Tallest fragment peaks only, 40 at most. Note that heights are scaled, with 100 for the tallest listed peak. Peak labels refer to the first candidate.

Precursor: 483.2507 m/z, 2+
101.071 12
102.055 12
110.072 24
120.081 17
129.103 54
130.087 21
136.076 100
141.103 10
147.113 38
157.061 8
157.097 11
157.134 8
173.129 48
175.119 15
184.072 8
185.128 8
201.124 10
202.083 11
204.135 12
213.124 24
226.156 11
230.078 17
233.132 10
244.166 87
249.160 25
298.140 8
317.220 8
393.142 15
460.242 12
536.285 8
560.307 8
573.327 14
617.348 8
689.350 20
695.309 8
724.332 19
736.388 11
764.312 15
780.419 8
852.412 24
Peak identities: 147.113 (y1 +K), 204.135 (y2 +G), 317.220 (y3 +I), 560.307 (y5 +DQ), 689.350 (y6 +E), 852.412 (y7 +Y), 129.103 (y1-H2O), 130.087 (y1-NH3), 249.160 (a2), 101.071 (immonium Q), 102.055 (immonium E), 136.076 (immonium Y)
First choice: IYEDQIGK (confidence 99%)
Mods: none
Calculated mass: 964.4866 Da
Precursor mass error: +0.3 ppm
Share of listed intensity explained: 43%
Neutral mass: 964.487 Da
Termini: one end was not made by the enzyme
Residues the ladder does not order: D4-Q5

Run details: Taxonomy: Bombyx mori. The sample: material: whole animal; time: pupa, day 3 post-pupation; stage: pupa. Cleavage enzyme: trypsin. How were the spectra acquired? On Orbitrap Exploris 480, using HCD.